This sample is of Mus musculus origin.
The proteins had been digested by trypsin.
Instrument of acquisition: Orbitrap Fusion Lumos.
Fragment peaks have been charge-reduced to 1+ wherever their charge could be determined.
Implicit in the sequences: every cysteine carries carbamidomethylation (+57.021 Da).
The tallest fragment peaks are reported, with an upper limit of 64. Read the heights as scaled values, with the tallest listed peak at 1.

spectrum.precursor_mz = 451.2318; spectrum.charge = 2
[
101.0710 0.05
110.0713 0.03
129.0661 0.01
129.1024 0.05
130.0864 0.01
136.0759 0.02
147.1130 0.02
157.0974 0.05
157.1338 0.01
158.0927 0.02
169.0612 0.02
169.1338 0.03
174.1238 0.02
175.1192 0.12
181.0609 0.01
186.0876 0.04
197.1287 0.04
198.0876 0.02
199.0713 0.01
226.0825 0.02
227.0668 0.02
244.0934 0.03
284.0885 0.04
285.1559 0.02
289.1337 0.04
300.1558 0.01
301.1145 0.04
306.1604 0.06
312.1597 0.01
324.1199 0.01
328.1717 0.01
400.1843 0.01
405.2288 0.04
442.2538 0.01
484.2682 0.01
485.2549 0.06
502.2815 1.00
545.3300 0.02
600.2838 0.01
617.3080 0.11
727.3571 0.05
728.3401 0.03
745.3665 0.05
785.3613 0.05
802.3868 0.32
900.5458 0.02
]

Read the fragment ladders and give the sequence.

The precursor's neutral mass is 900.449 Da, given m/z 451.2318 and charge 2+.

y series, reading in from the C-terminus, initial value water plus a proton (19.018):
y1 175.1192: +156.1014 = R
y2 306.1604: +131.0412 = M
y3 405.2288: +99.0684 = V
y4 502.2815: +97.0527 = P
y5 617.3080: +115.0265 = D
y6 745.3665: +128.0585 = Q
y7 802.3868: +57.0203 = G
Going from the last y ion to the whole peptide (MH+): 99.07 = V

Reading from the N-terminal end, the b series starts at a proton (1.007):
b ion 157.0974: +156.0901 = possibly R, or G + V
b ion 285.1559: +128.0585 = Q
b ion 400.1843: +115.0284 = D

Sequence matched: VGQDPVMR (theoretical mass 900.449 Da).

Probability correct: 0.99
Annotated peaks:
mz,ion
502.2815,y4
802.3868,y7
175.1192,y1
617.3080,y5
485.2549,y4-17
306.1604,y2
157.0974,b2
129.1024,a2
785.3613,y7-17
745.3665,y6
101.0710,Q immonium
289.1337,y2-17
301.1145,internal-GQD
405.2288,y3
197.1287,internal-PV
186.0876,internal-GQ
244.0934,internal-QD
169.1338,internal-PV-28
728.3401,y6-17
285.1559,b3
158.0927,y1-17
328.1717,internal-PVM
600.2838,y5-17
400.1843,b4
300.1558,y5-18(2+)
484.2682,y4-18